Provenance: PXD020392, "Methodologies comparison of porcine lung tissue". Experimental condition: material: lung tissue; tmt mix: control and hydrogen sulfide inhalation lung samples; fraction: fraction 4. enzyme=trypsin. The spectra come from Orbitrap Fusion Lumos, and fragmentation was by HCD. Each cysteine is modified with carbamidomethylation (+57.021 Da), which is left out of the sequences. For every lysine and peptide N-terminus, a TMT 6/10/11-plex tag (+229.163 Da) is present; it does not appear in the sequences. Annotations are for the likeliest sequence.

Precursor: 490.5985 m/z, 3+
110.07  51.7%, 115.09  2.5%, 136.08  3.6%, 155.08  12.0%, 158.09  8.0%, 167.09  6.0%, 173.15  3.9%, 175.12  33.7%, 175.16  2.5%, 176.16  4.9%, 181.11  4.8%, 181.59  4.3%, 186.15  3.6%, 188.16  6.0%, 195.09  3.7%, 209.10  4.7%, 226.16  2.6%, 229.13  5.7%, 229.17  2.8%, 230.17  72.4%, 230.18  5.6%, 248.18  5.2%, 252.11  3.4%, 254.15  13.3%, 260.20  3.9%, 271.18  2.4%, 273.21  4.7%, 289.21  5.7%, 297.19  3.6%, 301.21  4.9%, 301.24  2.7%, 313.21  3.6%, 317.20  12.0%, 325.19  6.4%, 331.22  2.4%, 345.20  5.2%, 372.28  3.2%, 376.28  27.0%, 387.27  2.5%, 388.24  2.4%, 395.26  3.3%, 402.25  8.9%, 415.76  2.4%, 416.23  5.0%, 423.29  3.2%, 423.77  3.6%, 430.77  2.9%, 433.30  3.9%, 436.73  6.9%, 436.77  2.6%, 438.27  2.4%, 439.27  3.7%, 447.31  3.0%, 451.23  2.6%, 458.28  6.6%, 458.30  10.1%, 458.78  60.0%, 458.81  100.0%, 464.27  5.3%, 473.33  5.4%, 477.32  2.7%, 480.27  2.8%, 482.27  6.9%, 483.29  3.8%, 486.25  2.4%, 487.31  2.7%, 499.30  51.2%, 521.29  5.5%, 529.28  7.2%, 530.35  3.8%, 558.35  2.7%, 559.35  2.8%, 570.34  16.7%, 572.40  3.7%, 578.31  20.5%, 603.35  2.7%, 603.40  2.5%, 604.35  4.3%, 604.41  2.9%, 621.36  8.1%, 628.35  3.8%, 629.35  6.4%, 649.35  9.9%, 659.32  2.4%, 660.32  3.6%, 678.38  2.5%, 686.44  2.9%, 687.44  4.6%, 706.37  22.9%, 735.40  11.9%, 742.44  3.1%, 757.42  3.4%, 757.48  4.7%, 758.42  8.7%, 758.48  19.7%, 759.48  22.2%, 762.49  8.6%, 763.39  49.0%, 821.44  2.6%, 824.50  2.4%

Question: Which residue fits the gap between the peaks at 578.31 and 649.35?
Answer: The residue mass of alanine (A) is 71.04, which matches the gap of 71.04.

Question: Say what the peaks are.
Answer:
m/z 110.07: immonium H
m/z 158.09: y1-NH3
m/z 175.12: y1
m/z 229.13: y2-NH3
m/z 230.17: intact tag
m/z 252.11: GGH internal
m/z 254.15: PGV internal
m/z 289.21: a1
m/z 317.20: b1
m/z 325.19: APGV internal
m/z 402.25: y4
m/z 464.27: b2
m/z 482.27: y5-NH3
m/z 486.25: b9^2+
m/z 499.30: y5
m/z 521.29: b3
m/z 570.34: y6
m/z 578.31: b4
m/z 621.36: a5
m/z 649.35: b5
m/z 678.38: a6
m/z 706.37: b6
m/z 735.40: parent^2+
m/z 763.39: b7
m/z 821.44: y9

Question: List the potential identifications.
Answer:
  SFGGAGGHAPGVAR (confident, 99%)

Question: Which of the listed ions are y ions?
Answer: y1, y4, y5, y6 and y9.